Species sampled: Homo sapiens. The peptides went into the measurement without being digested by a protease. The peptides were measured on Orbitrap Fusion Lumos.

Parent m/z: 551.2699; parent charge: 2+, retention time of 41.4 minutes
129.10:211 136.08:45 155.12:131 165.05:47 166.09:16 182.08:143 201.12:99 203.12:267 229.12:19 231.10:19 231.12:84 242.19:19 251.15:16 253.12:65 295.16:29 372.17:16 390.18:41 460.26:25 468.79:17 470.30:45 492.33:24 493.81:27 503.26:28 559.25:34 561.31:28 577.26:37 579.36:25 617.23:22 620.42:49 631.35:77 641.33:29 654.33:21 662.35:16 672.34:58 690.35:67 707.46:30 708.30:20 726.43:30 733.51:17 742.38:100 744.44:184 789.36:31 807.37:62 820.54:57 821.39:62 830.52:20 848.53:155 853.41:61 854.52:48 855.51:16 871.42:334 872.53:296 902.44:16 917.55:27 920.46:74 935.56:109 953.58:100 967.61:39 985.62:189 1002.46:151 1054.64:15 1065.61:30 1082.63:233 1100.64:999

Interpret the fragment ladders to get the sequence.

Converting the precursor at m/z 551.2699 (2+) to neutral mass gives 1100.525 Da.

y series, read from the C-terminus, starting from water plus a proton (19.018):
y1 182.08: +163.06 = Y
y2 295.16: +113.08 = L/I
y 641.33: +346.17 = a stretch that the mass alone does not identify
y 742.38: +101.05 = T
y 871.42: +129.04 = E
y 1002.46: +131.04 = M
The whole peptide (MH+) lies 99.07 above the last y ion, matching V

b series, reading in from the N-terminus, initial value a proton (1.007):
b2 231.12: +230.11 = a gap that may be M + V (this step gives no order)
b 807.37: +576.25 = a stretch that the mass alone does not identify
b 920.46: +113.09 = L/I
MH+ minus water minus the last b ion: 163.06 = Y

That gives VMET[gap 346.17]LY; these steps do not settle the rest. L stands for leucine or isoleucine, which have the same mass.

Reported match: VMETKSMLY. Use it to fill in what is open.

Gap 346.17 -> KSM (346.167)
Peptide mass: 1100.525 Da (calculated).

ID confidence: 0.99
What each peak is: y7 871.42, a2 203.12, y8 1002.46, y1 182.08, y6 742.38, b2 231.12, b8 920.46, b7 807.37, y7-H2O 853.41, imm. Y 136.08, b7-H2O 789.36, y2 295.16, y5 641.33, internal KSML 460.26, b8-H2O 902.44